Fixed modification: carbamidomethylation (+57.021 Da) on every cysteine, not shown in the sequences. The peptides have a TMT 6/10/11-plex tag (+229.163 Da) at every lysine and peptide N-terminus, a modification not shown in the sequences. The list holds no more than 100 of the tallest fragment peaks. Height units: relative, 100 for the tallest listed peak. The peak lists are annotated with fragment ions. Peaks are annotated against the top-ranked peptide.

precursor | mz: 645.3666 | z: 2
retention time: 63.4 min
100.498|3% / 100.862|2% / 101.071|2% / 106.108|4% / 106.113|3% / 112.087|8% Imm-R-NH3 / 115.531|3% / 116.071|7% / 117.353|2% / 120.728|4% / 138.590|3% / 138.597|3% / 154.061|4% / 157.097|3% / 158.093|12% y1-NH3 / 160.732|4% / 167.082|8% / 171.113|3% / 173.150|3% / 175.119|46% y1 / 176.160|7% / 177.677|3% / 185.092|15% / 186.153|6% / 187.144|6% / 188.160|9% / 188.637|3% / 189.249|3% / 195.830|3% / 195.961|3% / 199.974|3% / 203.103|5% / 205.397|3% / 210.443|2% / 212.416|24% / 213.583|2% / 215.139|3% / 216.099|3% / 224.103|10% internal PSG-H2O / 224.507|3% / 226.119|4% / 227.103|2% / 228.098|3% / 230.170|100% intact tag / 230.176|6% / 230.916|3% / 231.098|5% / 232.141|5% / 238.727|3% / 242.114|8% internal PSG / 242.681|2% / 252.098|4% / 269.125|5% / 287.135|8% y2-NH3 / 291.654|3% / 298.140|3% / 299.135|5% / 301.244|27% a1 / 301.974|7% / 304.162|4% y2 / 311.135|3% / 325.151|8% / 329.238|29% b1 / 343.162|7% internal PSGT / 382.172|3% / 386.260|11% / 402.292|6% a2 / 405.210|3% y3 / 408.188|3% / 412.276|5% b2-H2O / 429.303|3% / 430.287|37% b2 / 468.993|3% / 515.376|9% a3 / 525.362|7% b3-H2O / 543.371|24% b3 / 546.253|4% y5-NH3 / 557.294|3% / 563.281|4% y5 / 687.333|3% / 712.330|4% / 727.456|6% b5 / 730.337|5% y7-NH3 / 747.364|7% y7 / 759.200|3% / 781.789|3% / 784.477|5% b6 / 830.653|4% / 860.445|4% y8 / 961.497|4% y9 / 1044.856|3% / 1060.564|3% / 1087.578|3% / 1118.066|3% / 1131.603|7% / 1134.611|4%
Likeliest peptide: VTLPSGTTER (0.99)
Modifications: only the fixed ones
Formula: C52[13C]4H97N14[15N]O19
Theoretical neutral mass: 1288.7190 Da
Mass error: -0.3 ppm
Backbone bonds with an ion: 8 of 9
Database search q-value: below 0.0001
Observed mass: 1288.719 Da

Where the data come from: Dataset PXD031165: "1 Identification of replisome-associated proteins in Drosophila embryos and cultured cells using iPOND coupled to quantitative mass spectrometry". The sample was taken from Drosophila melanogaster. Conditions of this sample: material: whole embryos; time: 3-5 h after egg laying (post-MZT); extract: iPOND streptavidin pull-down of EdU-labelled nascent chromatin; multiplexed conditions: EdU pulse and thymidine chase replicates. For digestion, trypsin was used. The fragments were produced by HCD.